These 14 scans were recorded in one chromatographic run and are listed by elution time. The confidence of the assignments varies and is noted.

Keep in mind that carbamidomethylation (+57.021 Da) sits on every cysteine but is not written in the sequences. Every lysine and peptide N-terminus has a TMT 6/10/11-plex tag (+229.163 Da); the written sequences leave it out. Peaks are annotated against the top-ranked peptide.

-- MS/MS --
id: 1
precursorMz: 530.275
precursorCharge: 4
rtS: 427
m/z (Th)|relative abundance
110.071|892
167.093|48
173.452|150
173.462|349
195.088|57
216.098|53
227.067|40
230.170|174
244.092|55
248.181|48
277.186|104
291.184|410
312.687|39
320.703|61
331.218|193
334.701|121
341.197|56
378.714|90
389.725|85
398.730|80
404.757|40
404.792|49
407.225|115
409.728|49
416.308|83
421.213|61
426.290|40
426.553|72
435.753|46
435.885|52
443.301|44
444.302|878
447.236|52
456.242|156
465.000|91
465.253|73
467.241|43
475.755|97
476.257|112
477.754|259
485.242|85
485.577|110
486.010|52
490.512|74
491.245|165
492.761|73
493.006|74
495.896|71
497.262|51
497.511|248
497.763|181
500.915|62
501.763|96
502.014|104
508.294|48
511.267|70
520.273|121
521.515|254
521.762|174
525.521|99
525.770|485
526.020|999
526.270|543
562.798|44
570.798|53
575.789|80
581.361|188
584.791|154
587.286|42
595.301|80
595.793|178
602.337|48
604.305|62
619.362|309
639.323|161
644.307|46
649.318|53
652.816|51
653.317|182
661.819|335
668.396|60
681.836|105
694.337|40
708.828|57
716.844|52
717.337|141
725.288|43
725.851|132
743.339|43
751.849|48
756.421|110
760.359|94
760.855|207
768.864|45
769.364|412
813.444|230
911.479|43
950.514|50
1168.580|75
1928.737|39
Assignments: -
Putative peptide: no confident match

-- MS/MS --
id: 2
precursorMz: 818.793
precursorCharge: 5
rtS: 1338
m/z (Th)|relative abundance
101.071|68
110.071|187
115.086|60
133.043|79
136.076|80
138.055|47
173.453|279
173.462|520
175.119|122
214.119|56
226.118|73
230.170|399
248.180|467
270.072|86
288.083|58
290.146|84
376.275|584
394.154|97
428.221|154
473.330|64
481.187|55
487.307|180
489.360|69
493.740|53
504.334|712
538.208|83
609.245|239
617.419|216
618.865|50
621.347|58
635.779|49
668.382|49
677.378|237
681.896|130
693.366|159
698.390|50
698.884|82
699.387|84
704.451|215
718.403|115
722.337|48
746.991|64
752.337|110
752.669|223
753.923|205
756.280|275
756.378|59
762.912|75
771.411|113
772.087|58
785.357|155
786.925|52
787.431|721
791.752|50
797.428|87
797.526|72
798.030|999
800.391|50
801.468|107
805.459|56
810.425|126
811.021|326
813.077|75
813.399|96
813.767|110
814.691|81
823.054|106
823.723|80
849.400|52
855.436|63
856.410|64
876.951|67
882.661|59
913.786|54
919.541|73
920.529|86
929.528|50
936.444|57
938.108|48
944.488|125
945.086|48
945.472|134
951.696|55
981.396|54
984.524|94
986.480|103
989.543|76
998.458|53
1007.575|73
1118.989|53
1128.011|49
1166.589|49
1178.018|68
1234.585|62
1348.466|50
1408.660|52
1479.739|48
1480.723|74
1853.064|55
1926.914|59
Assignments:
101.071 Imm-Q
110.071 Imm-H
133.043 Imm-C(cam)
136.076 Imm-Y
230.170 tag ion
376.275 y1+
428.221 b6++
487.307 y2-NH3+
493.740 b7++
504.334 y2+
617.419 y3+
704.451 y4+
752.337 b18+++
752.669 b18+++ iso1
785.357 b19+++
801.468 y5-NH3+
823.054 b20+++
855.436 b6+
919.541 y6+
986.480 b7+
989.543 y7-NH3+
1128.011 b18++
1166.589 y8+
Putative peptide: CIHSGAMPQNYQDSLGHEVIVN[+0.9840]NQCSTNSLQK selected as M+1
Assignment confidence: 20%
Could also be: CIHSGAMPQNYQDSLGHEVIVNN[+0.9840]QCSTNSLQK selected as M+1, 20%; CIHSGAMPQN[+0.9840]YQDSLGHEVIVNNQCSTNSLQK selected as M+1, 15%; CIHSGAMPQNYQDSLGHEVIVNNQCSTNSLQK selected as M+2, 10%
The 1 Da shift has two readings: isotope or deamidation.

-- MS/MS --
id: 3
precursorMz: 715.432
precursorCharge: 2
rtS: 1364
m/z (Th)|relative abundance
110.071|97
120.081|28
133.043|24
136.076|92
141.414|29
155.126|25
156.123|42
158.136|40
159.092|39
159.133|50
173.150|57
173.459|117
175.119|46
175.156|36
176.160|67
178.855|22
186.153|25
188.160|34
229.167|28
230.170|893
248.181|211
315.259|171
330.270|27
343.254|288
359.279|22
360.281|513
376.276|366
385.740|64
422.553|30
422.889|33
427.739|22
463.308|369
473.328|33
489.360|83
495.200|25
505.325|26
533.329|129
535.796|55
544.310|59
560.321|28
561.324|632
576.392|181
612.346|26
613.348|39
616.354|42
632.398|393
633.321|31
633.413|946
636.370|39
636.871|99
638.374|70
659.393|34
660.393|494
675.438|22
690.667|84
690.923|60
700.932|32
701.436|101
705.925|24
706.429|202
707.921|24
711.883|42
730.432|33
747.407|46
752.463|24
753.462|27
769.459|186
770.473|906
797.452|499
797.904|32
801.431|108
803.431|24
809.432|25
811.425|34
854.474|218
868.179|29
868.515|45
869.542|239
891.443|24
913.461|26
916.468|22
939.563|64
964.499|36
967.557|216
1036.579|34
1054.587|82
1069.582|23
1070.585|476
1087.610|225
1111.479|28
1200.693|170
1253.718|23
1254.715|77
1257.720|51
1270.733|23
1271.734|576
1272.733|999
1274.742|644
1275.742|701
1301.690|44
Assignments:
110.071 Imm-H
159.092 Imm-W
230.170 tag ion
315.259 a1+
343.254 b1+
376.276 y1+
385.740 y5++
427.739 b5++
463.308 y2+
533.329 a2+
535.796 y7-NH3++
544.310 y7++
561.324 b2+
576.392 y3+
632.398 a3+
633.413 y4+
660.393 b3+
706.429 precursor-H2O++
752.463 y5-H2O+
769.459 a4+
770.473 y5+
797.452 b4+
854.474 b5+
869.542 y6+
939.563 a6+
967.557 b6+
1036.579 b7-H2O+
1054.587 b7+
1070.585 y7-NH3+
1087.610 y7+
Putative peptide: LW[+31.9898]VHGLSK
Assignment confidence: 90%
Could also be: nothing close
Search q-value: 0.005

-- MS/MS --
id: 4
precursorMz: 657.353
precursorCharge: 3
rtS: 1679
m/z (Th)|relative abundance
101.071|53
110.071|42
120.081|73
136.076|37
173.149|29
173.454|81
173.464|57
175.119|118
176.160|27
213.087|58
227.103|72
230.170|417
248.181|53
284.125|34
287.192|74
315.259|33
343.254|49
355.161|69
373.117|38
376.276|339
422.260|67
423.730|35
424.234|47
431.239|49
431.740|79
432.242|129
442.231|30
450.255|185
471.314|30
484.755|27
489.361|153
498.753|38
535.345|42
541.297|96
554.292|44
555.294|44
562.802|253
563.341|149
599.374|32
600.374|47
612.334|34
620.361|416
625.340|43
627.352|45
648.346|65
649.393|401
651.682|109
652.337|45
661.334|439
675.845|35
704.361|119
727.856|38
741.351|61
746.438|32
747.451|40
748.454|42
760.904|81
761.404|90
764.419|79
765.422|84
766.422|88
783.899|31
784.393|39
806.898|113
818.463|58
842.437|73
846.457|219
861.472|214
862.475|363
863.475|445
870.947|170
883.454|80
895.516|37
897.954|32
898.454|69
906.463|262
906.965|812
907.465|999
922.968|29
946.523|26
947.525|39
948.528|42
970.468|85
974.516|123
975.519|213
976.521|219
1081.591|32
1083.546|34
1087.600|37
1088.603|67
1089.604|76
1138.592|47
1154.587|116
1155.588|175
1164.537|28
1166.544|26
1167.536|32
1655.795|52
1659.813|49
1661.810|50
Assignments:
101.071 Imm-Q
136.076 Imm-Y
230.170 tag ion
284.125 internal GPE
287.192 b1+
355.161 internal PEQ
376.276 y1+
422.260 a2+
432.242 b2-H2O+
442.231 y5++
450.255 b2+
489.361 y2+
535.345 a3+
554.292 y7-NH3++
562.802 y7++
563.341 b3+
620.361 b4+
649.393 y3+
651.682 precursor-NH3+++
675.845 y9++
704.361 y10++
760.904 y11++
761.404 y11++ iso1
818.463 a6+
842.437 y12++
846.457 b6+
883.454 y5+
946.523 a7+
974.516 b7+
1087.600 b8+
Putative peptide: GYLGPEQLPDCLK plus a sodium ion in place of a proton (+21.982 Da), site not determined
Assignment confidence: 90%
Could also be: nothing close
Species: Homo sapiens

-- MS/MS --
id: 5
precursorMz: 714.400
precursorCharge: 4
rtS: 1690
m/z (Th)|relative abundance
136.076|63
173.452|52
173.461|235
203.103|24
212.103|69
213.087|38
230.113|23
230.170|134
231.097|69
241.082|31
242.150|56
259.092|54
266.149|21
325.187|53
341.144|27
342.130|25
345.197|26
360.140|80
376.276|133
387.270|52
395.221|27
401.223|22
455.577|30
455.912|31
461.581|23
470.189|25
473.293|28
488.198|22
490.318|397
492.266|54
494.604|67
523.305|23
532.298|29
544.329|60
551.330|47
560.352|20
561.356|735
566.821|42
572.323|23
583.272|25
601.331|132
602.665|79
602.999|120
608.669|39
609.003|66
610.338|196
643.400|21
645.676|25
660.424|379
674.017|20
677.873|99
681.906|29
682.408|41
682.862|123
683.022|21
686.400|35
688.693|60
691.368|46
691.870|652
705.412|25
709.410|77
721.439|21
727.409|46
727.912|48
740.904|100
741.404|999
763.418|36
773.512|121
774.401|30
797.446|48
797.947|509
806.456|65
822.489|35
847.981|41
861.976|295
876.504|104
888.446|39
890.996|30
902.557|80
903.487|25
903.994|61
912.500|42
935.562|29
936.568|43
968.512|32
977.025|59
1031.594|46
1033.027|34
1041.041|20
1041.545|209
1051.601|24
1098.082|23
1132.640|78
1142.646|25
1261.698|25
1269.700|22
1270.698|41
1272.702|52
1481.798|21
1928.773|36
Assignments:
136.076 Imm-Y
203.103 internal TE-CO
212.103 internal QT-H2O
213.087 internal TE-H2O
230.113 internal QT
230.170 tag ion
231.097 internal TE
241.082 internal EE-H2O
242.150 internal LQ
259.092 internal EE
342.130 internal TEE-H2O
360.140 internal TEE
376.276 y1+
473.293 y2-NH3+
488.198 internal QTEE
490.318 y2+
523.305 b6++
544.329 y3-NH3+
561.356 y3+
566.821 b7++
601.331 b8-H2O++
610.338 b8++
643.400 y4-NH3+
660.424 y4+
682.862 b9-H2O++
691.870 b9++
741.404 b10++
773.512 y5+
797.947 b11++
861.976 b12++
902.557 y6+
903.487 b13-H2O++
903.994 b13-NH3++
912.500 b13++
968.512 b14-NH3++
977.025 b14++
1031.594 y7+
1033.027 b15-NH3++
1041.545 b15++
1098.082 b16++
1132.640 b7+
1481.798 b10+
Putative peptide: KQGGSQ[+0.9840]SSYVLQTEELVANK
Assignment confidence: 85%
Could also be: KQ[+0.9840]GGSQSSYVLQTEELVANK, 5%
The doubt is over which residue is modified.
Species: Homo sapiens

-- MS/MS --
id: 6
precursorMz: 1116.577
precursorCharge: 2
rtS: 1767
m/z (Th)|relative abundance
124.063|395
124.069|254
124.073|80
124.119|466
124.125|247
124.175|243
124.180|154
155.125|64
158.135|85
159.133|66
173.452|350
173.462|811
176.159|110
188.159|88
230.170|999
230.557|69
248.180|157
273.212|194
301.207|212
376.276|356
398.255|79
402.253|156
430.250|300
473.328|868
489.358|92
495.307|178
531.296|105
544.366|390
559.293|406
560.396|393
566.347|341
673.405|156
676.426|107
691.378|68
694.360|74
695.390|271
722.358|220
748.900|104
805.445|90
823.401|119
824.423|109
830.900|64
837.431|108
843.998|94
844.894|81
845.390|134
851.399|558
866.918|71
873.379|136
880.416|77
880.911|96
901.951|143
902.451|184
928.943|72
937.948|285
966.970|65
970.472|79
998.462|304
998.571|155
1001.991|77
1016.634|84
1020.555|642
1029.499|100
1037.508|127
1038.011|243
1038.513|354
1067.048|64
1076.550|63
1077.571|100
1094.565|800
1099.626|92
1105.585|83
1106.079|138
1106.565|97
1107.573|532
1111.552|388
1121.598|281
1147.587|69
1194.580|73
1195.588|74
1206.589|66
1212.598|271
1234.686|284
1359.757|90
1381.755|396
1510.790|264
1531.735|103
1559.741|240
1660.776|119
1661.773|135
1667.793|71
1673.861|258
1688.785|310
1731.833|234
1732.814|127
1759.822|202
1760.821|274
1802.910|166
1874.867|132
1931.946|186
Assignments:
230.170 tag ion
273.212 a1+
301.207 b1+
376.276 y1+
402.253 a2+
430.250 b2+
473.328 y2+
531.296 a3+
544.366 y3+
559.293 b3+
673.405 y4+
691.378 y10++
694.360 a4+
722.358 b4+
823.401 a5+
837.431 y12++
851.399 b5+
901.951 y13++
902.451 y13++ iso1
970.472 a6+
998.462 b6+
1020.555 y7+
1107.573 precursor-H2O++
1111.552 b7+
1121.598 y8+
1194.580 b8-H2O+
1195.588 b8-H2O+ iso1
1212.598 b8+
1234.686 y9+
1381.755 y10+
1510.790 y11+
1559.741 b11+
1673.861 y12+
1688.785 b12+
1731.833 a13+
1759.822 b13+
1760.821 b13+ iso1
1802.910 y13+
1931.946 y14+
Putative peptide: AEEYEFLTPVEEAPK, carrying a sodium ion in place of a proton (+21.982 Da) at an undetermined site
Assignment confidence: 90%
Could also be: nothing close
Species: Homo sapiens

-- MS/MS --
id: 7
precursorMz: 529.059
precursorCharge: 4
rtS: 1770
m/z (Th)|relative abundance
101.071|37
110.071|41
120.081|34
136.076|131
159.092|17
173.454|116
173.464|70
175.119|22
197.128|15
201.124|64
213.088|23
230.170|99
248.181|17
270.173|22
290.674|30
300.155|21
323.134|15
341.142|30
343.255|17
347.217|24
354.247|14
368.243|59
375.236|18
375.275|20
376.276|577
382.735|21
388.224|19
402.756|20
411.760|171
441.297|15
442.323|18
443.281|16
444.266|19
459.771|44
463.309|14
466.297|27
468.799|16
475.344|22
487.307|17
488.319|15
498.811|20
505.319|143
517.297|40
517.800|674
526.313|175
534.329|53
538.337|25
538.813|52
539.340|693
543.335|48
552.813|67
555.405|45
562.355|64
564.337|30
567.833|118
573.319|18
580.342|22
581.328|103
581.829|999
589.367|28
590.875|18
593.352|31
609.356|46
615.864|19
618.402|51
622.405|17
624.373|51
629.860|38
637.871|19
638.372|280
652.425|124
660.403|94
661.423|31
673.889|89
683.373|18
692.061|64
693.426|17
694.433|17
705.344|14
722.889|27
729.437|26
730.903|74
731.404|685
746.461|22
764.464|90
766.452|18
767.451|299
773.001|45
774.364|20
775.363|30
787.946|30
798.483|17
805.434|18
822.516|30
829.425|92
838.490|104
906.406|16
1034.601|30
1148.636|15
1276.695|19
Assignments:
101.071 Imm-Q
110.071 Imm-H
159.092 Imm-W
230.170 tag ion
290.674 b3++
347.217 b4++
376.276 y1+
382.735 b5++
443.281 b2+
459.771 b7++
487.307 y2-H2O+
505.319 y2+
552.813 b8++
580.342 b3+
609.356 b9++
618.402 y3+
693.426 b4+
694.433 b4+ iso1
729.437 y4-NH3+
746.461 y4+
764.464 b5+
Putative peptide: NVHLAPGWLM[+15.9949]QLEK selected as M+3
Assignment confidence: 90%
Could also be: nothing close
Species: Homo sapiens

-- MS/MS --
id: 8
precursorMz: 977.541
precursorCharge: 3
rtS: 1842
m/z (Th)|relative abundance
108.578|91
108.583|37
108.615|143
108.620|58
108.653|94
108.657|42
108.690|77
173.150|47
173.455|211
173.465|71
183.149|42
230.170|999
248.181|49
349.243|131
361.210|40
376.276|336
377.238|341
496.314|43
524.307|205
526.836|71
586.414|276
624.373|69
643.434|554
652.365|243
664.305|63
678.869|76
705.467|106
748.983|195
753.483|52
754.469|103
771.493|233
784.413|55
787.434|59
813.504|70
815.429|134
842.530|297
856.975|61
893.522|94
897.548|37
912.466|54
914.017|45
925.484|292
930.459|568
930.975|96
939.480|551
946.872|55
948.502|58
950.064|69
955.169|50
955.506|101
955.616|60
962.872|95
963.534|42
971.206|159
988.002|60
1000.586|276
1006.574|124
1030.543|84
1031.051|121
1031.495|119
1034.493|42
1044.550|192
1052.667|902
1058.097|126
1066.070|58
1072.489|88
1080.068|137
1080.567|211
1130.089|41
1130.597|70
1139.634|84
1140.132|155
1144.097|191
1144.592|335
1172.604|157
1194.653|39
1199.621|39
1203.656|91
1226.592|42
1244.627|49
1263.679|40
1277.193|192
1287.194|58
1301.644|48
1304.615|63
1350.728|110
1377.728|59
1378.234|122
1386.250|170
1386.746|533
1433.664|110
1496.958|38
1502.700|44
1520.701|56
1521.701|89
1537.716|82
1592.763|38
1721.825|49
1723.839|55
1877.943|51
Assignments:
230.170 tag ion
349.243 a1+
376.276 y1+
377.238 b1+
496.314 a2+
524.307 b2+
526.836 y8++
586.414 y3+
624.373 a3+
643.434 y4+
652.365 b3+
705.467 y9++
748.983 y10++
754.469 y5-NH3+
771.493 y5+
787.434 a4+
813.504 y11++
815.429 b4+
842.530 y6+
893.522 y12++
930.459 b5+
930.975 b11-NH3++
939.480 b11++
950.064 y13++
955.616 y7+
971.206 precursor-H2O+++
988.002 b12++
1000.586 y14++
1031.495 b6+
1044.550 b13++
1052.667 y8+
1058.097 y15++
1080.068 b14++
1080.567 b14++ iso1
1139.634 y16++
1140.132 y16++ iso1
1144.097 b15++
1144.592 b7+
1172.604 b16++
1194.653 y17-H2O++
1203.656 y17++
1277.193 y18++
1304.615 b8+
1433.664 b9+
1496.958 y10+
1520.701 b10+
1521.701 b10+ iso1
1877.943 b11+
Putative peptide: FFQYDTLCESKPLAQGPLK selected as M+1
Assignment confidence: 99%
Could also be: nothing close
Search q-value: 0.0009
Species: Homo sapiens

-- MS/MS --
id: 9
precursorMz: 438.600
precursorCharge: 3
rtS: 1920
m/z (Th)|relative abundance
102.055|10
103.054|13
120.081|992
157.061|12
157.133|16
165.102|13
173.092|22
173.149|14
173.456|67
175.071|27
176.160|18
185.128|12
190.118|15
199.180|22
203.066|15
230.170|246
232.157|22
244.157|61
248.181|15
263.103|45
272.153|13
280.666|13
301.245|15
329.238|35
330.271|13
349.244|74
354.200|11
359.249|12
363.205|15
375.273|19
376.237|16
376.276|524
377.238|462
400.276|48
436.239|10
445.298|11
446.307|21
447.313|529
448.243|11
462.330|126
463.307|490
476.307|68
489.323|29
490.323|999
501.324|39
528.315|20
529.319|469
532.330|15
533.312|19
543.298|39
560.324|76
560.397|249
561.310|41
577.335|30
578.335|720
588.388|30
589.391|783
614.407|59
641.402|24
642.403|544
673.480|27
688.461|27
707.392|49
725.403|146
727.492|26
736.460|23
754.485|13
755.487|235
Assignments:
120.081 Imm-F
175.071 internal N[+0.9840]S-CO
203.066 internal N[+0.9840]S
230.170 tag ion
232.157 y2++
263.103 internal FN[+0.9840]
280.666 y3-H2O++
349.244 a1+
354.200 y4-H2O++
359.249 y1-NH3+
363.205 y4++
376.276 y1+
377.238 b1+
445.298 y2-H2O+
462.330 a2+
463.307 y2+
490.323 b2+
560.324 y3-H2O+
561.310 y3-NH3+
578.335 y3+
589.391 b3+
707.392 y4-H2O+
725.403 y4+
736.460 b4+
Putative peptide: FLVFN[+0.9840]SK
Assignment confidence: 99%
Could also be: nothing close
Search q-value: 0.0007

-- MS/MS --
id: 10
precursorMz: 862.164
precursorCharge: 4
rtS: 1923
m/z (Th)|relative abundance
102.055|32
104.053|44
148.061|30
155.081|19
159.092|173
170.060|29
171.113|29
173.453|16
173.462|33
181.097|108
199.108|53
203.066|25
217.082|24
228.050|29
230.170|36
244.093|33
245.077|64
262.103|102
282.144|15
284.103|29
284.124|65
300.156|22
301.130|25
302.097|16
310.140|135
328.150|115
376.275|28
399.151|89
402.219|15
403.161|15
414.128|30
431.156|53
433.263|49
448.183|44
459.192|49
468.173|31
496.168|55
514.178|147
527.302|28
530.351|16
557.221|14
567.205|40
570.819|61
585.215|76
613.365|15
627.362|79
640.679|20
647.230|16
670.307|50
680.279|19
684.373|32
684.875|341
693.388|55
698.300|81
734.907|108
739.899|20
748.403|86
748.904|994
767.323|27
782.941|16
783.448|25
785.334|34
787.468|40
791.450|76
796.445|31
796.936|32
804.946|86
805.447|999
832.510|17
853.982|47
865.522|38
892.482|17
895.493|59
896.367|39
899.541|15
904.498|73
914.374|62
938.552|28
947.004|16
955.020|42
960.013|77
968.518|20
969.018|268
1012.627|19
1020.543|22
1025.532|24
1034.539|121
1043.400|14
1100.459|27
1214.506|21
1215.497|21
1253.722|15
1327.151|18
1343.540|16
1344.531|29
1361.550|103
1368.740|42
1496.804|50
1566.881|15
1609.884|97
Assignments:
102.055 Imm-E
104.053 Imm-M
148.061 y1+
155.081 internal PG
159.092 Imm-W
171.113 internal PT-CO
181.097 internal PT-H2O
199.108 internal PT
203.066 internal DS
217.082 internal SE
230.170 tag ion
244.093 y2-H2O+
245.077 y2-NH3+
262.103 y2+
284.124 internal PGE
300.156 internal DAL
301.130 internal WN
302.097 internal GED
310.140 internal PTE-H2O
328.150 internal PTE
399.151 internal PGED
403.161 internal SEW
431.156 y3-NH3+
433.263 b3++
448.183 y3+
514.178 internal PGEDD
527.302 b5++
570.819 b6++
585.215 internal PGEDDA
627.362 b7++
647.230 y5-NH3+
684.875 b8++
739.899 b9-H2O++
748.904 b9++
796.445 b10-H2O++
796.936 b10-NH3++
805.447 b10++
865.522 b3+
895.493 b12-H2O++
904.498 b12++
960.013 b13-H2O++
969.018 b13++
1253.722 b7+
1343.540 y12-H2O+
1344.531 y12-NH3+
1361.550 y12+
1368.740 b8+
1496.804 b9+
1609.884 b10+
Putative peptide: YKDSTSLDQLPTEM[+15.9949]PGEDDALSEWNE selected as M+1
Assignment confidence: 90%
Could also be: nothing close
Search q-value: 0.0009
Species: Homo sapiens

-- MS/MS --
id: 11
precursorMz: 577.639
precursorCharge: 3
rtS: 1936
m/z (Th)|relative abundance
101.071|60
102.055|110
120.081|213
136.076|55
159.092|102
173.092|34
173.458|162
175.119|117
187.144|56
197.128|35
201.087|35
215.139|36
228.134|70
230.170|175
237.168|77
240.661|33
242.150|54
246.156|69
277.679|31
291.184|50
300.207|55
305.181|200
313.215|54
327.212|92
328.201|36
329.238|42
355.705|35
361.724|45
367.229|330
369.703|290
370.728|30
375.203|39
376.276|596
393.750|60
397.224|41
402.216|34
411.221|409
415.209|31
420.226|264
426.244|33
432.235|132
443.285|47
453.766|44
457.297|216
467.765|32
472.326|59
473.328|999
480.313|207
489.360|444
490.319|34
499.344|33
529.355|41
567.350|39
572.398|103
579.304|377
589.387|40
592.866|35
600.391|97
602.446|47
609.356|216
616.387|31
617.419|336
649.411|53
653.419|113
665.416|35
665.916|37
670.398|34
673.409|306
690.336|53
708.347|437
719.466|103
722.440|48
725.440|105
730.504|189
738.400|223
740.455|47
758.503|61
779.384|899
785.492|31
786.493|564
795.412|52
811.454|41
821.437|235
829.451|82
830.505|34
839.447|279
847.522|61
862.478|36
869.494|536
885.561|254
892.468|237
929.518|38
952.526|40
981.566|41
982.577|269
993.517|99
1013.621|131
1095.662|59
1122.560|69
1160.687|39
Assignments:
102.055 Imm-E
120.081 Imm-F
159.092 Imm-W
173.092 internal AE-CO
175.119 y1+
187.144 internal TL-CO
197.128 internal TL-H2O
201.087 internal AE
215.139 internal TL
230.170 tag ion
240.661 b2++
246.156 y2+
305.181 b3++
367.229 b1+
369.703 b4++
411.221 b5-H2O++
415.209 y3-NH3+
420.226 b5++
432.235 y3+
467.765 b6-H2O++
480.313 b2+
579.304 y4+
609.356 b3+
690.336 y5-H2O+
708.347 y5+
738.400 b4+
779.384 y6+
811.454 a5+
821.437 b5-H2O+
839.447 b5+
892.468 y7+
952.526 b6+
993.517 y8+
1122.560 y9+
Putative peptide: HLEETLAEFWAR
Assignment confidence: 99%
Could also be: nothing close
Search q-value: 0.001
Species: Homo sapiens

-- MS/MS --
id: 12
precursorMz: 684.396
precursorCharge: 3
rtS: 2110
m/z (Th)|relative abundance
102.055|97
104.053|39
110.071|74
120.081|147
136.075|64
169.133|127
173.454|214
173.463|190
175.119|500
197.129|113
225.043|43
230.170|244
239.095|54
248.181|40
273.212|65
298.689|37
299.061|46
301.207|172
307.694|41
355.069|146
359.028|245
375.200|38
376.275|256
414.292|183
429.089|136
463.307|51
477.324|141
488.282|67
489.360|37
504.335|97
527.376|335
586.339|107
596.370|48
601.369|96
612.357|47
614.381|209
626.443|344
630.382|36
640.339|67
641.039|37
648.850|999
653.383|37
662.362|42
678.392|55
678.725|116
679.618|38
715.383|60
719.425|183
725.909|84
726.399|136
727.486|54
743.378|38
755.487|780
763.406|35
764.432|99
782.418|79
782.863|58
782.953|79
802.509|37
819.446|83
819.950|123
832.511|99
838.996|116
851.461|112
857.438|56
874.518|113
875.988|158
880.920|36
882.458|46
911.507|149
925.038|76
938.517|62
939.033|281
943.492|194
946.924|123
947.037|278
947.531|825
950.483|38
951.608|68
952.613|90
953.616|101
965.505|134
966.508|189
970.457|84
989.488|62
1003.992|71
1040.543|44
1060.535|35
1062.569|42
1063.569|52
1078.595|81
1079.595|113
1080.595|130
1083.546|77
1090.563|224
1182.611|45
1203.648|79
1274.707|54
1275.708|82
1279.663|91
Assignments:
102.055 Imm-E
136.075 Imm-Y
175.119 y1+
230.170 tag ion
273.212 a1+
301.207 b1+
375.200 y3+
414.292 b2+
488.282 y4+
527.376 b3+
601.369 y5+
626.443 b4+
678.392 precursor-H2O+++
678.725 precursor-NH3+++
764.432 y6+
819.446 y14++
819.950 y14++ iso1
851.461 y7+
874.518 b6+
875.988 y15++
965.505 y8+
1078.595 y9+
1274.707 y11+
1275.708 y11+ iso1
Putative peptide: ALLVEPVINSYLLAER with a sodium ion in place of a proton (+21.982 Da) (unlocalised)
Assignment confidence: 90%
Could also be: nothing close
Species: Homo sapiens

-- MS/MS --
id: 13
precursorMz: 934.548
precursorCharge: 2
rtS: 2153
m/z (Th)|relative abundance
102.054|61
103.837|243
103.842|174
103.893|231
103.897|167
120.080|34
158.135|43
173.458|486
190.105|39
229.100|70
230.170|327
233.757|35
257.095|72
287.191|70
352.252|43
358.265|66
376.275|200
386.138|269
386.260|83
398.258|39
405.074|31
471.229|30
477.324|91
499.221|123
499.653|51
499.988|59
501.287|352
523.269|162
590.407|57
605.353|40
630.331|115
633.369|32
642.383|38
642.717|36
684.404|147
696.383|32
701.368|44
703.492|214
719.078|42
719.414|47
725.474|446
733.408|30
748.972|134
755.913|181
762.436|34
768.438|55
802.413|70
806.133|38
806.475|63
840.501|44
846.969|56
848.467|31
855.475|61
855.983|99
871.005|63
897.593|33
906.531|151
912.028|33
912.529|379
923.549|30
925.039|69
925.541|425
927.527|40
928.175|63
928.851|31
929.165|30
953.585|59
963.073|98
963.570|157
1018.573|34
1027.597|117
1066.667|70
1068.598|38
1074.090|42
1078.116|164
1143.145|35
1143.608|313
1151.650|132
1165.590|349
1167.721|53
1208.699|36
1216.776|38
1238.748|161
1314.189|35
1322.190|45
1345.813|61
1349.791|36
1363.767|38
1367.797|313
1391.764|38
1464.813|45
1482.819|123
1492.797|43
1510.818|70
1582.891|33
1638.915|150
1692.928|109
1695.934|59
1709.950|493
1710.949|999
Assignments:
102.054 Imm-E
230.170 tag ion
287.191 b1+
358.265 a2+
376.275 y1+
386.260 b2+
477.324 y2+
501.287 b3+
590.407 y3+
630.331 b4+
684.404 y10++
701.368 b5+
703.492 y4+
733.408 y11-NH3++
802.413 b6+
840.501 y5+
925.541 precursor-H2O++
953.585 y6+
1066.667 y7+
1165.590 b9+
1167.721 y8+
1238.748 y9+
1349.791 y10-H2O+
1363.767 a11+
1367.797 y10+
1391.764 b11+
1464.813 y11-H2O+
1482.819 y11+
1492.797 b12+
Putative peptide: GVDEATIIDILTK + a sodium ion in place of a proton (+21.982 Da) (site open)
Assignment confidence: 90%
Could also be: nothing close
Species: Homo sapiens

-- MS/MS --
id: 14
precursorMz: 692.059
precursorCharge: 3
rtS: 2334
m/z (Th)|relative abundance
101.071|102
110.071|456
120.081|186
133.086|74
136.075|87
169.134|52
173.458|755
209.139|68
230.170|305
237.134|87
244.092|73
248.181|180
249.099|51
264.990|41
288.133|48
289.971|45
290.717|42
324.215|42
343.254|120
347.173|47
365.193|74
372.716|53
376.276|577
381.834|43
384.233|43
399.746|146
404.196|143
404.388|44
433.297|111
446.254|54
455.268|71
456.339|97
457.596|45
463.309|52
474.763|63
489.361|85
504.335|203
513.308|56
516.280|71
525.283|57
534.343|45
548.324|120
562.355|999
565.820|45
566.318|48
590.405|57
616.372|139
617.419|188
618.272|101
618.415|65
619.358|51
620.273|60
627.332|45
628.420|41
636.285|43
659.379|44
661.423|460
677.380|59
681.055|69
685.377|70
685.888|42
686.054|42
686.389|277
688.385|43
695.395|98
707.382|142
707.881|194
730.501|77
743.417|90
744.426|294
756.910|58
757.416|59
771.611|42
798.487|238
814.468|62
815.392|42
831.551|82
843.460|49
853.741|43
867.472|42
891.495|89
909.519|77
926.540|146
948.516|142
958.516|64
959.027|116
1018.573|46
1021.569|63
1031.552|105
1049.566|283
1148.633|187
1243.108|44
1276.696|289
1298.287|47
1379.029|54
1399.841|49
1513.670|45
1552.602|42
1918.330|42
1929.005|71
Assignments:
101.071 Imm-Q
110.071 Imm-H
120.081 Imm-F
209.139 internal HV-CO
230.170 tag ion
237.134 internal HV
343.254 b1+
365.193 internal VQH
376.276 y1+
399.746 y4++
456.339 b2+
513.308 y6++
562.355 y2+
616.372 b3+
661.423 y3+
686.054 precursor-H2O+++
686.389 precursor-NH3+++
707.382 b10++
707.881 b10++ iso1
744.426 b4+
756.910 b11++
757.416 b11++ iso1
798.487 y4+
891.495 b5+
909.519 y5-NH3+
926.540 y5+
948.516 b6+
1021.569 a7+
1031.552 b7-H2O+
1049.566 b7+
1148.633 b8+
1276.696 b9+
Putative peptide: LLCQFGTVQHVWK
Assignment confidence: 99%
Could also be: nothing close
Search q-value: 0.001
Species: Homo sapiens

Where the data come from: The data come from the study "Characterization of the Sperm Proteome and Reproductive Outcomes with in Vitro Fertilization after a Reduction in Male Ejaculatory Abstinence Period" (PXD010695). The sample was prepared from Homo sapiens. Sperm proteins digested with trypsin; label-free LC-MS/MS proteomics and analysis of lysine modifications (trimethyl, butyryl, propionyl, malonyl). Sample conditions: material: sperm from semen; clinical group: normal. The enzyme used for digestion was trypsin. Data were collected with HCD fragmentation on Orbitrap Fusion.